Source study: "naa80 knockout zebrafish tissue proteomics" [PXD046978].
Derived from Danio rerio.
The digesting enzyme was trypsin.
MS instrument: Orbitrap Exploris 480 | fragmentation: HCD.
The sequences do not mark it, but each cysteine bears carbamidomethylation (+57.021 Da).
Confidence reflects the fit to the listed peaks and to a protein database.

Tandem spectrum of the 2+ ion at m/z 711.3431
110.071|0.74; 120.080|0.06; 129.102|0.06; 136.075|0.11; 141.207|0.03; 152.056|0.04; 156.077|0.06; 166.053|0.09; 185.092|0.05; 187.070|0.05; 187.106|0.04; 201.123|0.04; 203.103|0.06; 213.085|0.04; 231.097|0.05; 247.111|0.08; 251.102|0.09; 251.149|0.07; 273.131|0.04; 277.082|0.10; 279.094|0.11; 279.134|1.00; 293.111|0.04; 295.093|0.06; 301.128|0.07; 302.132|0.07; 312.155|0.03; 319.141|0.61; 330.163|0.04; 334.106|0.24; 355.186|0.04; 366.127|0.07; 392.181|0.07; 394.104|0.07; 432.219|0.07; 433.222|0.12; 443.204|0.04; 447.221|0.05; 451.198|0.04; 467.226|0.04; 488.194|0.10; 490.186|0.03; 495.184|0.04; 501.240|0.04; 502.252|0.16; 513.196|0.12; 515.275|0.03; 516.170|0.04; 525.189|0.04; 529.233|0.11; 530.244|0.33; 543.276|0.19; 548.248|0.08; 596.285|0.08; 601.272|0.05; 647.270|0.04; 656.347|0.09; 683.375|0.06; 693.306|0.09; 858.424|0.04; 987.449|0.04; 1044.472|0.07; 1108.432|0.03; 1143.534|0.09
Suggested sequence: TEEQLKEEGVPY, 0.99
PTMs: none
Chemical formula: C62H96N14O24
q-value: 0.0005
Species: Danio rerio
Neutral mass: 1420.672 Da
Termini: one end was not made by the enzyme
Order not fixed by the main ion series: T1-E2, E3-Q4, P11-Y12
Peak assignments: Imm-Y 136.075 | a2 203.103 | b2-H2O 213.085 | b2 231.097 | y2 279.134 | b4 488.194 | y10++ 596.285 | b5 601.272 | y6 693.306 | b7 858.424 | b8 987.449 | b9 1044.472 | b10 1143.534